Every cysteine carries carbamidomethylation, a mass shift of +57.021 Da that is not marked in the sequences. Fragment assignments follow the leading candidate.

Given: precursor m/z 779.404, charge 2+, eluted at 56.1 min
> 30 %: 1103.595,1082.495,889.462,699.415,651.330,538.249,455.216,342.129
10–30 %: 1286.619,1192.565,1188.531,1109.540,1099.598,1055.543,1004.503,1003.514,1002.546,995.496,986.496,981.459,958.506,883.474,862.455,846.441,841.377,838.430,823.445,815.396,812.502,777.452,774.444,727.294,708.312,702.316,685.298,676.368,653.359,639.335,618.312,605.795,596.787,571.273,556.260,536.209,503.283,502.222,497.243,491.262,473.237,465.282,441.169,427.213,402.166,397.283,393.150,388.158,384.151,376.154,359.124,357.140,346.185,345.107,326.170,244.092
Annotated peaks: 503.283 y4+, 618.312 y5+ +D, 889.462 y8+ +GTI, 1002.546 y9+ +I, 1103.595 y10+ +T, 342.129 b3+ +[Delta:H(2)C(2)]-EGE, 455.216 b4+ +L, 556.260 b5+ +T, 538.249 b5-H2O+, 651.330 b6-H2O+
Ranking: {"[Delta:H(2)C(2)]-EGELTIGTIDDIQK": "low"}
Neutral mass: 1556.793 Da

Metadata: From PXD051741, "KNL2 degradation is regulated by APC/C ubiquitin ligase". This one is from Arabidopsis thaliana. The digestion used trypsin. Spectra were acquired on maXis.